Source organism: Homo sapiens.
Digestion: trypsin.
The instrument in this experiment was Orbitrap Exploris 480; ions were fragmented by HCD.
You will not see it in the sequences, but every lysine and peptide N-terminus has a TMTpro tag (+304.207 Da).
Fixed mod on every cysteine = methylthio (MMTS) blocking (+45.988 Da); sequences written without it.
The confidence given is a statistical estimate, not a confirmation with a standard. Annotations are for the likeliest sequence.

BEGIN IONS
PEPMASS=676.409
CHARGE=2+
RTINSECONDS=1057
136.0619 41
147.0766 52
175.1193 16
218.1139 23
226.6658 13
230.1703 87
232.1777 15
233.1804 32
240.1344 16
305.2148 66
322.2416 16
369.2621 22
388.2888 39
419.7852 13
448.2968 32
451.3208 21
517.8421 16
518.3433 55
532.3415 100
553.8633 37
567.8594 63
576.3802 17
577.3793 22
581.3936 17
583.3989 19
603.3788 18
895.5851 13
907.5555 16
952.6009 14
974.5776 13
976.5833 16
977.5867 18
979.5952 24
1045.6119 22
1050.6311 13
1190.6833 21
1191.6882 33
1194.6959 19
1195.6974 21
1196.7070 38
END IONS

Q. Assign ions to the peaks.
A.
147.0766 → y(1)
218.1139 → y(2)
895.5851 → b(3)
532.3415 → b(5)^2
567.8594 → b(6)^2
603.3788 → b(7)^2
240.1344 → internal PAA
305.2148 → cleaved tag

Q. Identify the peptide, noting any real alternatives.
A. KTGPAAAQ, probability 0.95

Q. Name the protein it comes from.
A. Treacle protein (TCOF1, Q13428), residues 458 to 465.

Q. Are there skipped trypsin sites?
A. 1 found, after K1.